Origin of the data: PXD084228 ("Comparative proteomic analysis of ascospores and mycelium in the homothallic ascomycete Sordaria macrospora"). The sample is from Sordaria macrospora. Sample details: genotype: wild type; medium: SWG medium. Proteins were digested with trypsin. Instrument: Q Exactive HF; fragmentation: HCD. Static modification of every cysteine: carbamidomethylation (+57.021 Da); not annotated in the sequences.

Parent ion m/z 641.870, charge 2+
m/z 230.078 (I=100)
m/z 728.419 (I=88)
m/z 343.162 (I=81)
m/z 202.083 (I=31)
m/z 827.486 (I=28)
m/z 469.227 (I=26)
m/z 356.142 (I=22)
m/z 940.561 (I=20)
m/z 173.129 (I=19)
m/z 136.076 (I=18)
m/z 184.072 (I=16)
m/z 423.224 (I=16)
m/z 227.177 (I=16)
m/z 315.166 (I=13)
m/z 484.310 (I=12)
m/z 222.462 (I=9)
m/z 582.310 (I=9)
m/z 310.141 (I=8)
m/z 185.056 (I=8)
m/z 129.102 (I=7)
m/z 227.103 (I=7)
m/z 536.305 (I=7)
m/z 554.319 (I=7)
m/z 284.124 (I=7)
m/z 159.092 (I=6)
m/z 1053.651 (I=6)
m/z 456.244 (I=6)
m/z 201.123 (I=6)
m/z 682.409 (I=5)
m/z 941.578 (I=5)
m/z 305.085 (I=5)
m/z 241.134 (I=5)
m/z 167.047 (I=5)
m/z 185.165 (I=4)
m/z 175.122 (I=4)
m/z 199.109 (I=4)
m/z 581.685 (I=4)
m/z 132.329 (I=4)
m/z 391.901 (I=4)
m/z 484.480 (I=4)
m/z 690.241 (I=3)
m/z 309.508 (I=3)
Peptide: NDILVPET(+27.99)LLK
Chance of being right: 0.35
Not ruled out: another sequence or form 0.65
Precursor neutral mass: 1281.725 Da
Interpreted peaks: y1-H2O = 129.102 | internal-PE-CO = 199.109 | a2 = 202.083 | internal-PE = 227.103 | internal-IL = 227.177 | b2 = 230.078 | a3 = 315.166 | b3 = 343.162 | internal-PET(+27.99) = 356.142 | b4 = 456.244 | internal-PET(+27.99)L = 469.227 | y4-H2O = 484.310 | internal-PET(+27.99)LL = 582.310 | y6 = 728.419 | y7 = 827.486 | y8 = 940.561 | y9 = 1053.651